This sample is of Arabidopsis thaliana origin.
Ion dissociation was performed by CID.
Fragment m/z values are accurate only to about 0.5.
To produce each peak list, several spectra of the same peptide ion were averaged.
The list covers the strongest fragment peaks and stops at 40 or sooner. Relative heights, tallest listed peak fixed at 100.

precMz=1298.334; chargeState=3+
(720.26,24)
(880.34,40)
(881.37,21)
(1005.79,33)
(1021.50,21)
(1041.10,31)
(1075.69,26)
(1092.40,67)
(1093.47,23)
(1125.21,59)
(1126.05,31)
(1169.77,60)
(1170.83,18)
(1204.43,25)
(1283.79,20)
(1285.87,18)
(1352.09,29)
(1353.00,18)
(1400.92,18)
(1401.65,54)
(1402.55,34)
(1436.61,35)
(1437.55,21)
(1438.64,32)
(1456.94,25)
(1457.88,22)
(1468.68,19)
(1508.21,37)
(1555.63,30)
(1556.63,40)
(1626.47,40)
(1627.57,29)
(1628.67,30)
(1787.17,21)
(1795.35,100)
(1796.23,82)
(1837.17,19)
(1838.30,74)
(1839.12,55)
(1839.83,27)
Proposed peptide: [+304.2054]-FESVLGSK[+304.2054]PTPEEASVASYNVAC[+57.0215]C[+57.0215]YSK[+304.2054]
Confidence: 0.90
Competing matches: -
Molecular formula: C150[13C]21H270N41[15N]3O54S2 | Calculated mass: 3891.9791 Da | Intensity explained: 51% | Protein match: Protein MET1, chloroplastic (MET1, Q94BS2) | Species: Arabidopsis thaliana | Stretches of unproven order: F1-L5, G6-K8, P9-E13, S15-V16, Y19-N20, C23-K27
Peaks accounted for:
1021.50: y5
1092.40: y6 +A
1468.68: y9 +YNV
1555.63: y10 +S
1626.47: y11 +A
880.34: b5
1456.94: b8 +GSK[+304.2054]
1005.79: b13^2
1041.10: b14^2 +A
1169.77: b17^2 +SVA
1352.09: b20^2 +SYN
1401.65: b21^2 +V
1436.61: b22^2 +A
1438.64: b8-H2O
1125.21: b16-H2O^2
1285.87: b19-H2O^2
1204.43: b18-H2O^2 or b18-NH3^2
881.37: b5+i
1093.47: y6+i
1457.88: b8+i
1627.57: y11+i